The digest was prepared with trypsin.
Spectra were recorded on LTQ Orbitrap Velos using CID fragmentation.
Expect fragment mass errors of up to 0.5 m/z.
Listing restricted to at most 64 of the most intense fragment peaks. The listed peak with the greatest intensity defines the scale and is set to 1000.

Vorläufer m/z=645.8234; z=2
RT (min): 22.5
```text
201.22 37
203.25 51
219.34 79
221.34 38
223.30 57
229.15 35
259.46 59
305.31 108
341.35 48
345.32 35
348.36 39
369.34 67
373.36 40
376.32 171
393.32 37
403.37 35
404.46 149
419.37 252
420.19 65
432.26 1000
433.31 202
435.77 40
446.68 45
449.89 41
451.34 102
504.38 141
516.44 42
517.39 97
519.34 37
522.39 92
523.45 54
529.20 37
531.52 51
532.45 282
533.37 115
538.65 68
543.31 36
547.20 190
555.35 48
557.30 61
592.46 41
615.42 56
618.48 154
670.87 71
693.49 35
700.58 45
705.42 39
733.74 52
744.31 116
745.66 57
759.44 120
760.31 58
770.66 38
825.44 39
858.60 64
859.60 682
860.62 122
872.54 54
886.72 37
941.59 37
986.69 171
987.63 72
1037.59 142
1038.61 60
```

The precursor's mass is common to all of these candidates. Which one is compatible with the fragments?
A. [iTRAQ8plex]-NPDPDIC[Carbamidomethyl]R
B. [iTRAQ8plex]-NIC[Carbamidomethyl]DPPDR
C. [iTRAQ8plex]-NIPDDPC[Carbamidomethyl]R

Option C. Count of matched b and y ions: 3 for A, 4 for B and 8 for C.

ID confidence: probable, 90%
Annotation:
ion	m/z
b1	419.37
b1 M+1	420.19
y3	432.26
y3 M+1	433.31
a2	504.38
b2	532.45
b2 M+1	533.37
y4	547.20
y6	759.44
y6 M+1	760.31
b5	859.60
b5 M+1	860.62
y7	872.54